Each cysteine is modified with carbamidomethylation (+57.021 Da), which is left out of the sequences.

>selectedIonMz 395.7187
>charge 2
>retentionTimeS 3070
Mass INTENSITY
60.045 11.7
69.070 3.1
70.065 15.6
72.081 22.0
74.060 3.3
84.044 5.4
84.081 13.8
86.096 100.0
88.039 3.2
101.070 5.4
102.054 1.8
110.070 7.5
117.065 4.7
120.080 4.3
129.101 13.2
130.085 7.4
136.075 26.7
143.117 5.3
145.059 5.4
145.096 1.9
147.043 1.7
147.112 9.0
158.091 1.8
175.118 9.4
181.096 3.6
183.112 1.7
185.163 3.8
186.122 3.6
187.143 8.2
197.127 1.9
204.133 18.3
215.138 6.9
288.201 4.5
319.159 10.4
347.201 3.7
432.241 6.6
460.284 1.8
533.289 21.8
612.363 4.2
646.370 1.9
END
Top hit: SGITLDGK - high, 99%
PTMs: none; Formula: C33H59N9O13; Theoretical neutral mass: 789.4232 Da; Explained intensity: 65%; Bond coverage: 6 of 7; Protein: Monofunctional C1-tetrahydrofolate synthase, mitochondrial (Mthfd1l, Q3V3R1); Organism: Mus musculus; Neutral mass: 789.423 Da; Residues whose order the peaks leave open: S1-G2
Labelled peaks: 86.096 [L/I immonium], 533.289 [y5], 204.133 [y2], 84.081 [K-NH3 immonium], 129.101 [y1-H2O], 60.045 [a1], 319.159 [y3], 147.112 [y1], 187.143 [int IT-CO], 130.085 [y1-NH3], 215.138 [int IT], 432.241 [y4], 145.059 [b2], 117.065 [a2], 186.122 [y2-H2O], 74.060 [T immonium], 88.039 [D immonium], 646.370 [y6], 197.127 [int IT-H2O]

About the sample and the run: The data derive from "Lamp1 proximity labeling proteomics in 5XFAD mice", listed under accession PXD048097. organism=Mus musculus. The enzyme used for digestion was trypsin. The measurements used Q Exactive as the mass spectrometer and HCD for fragmentation.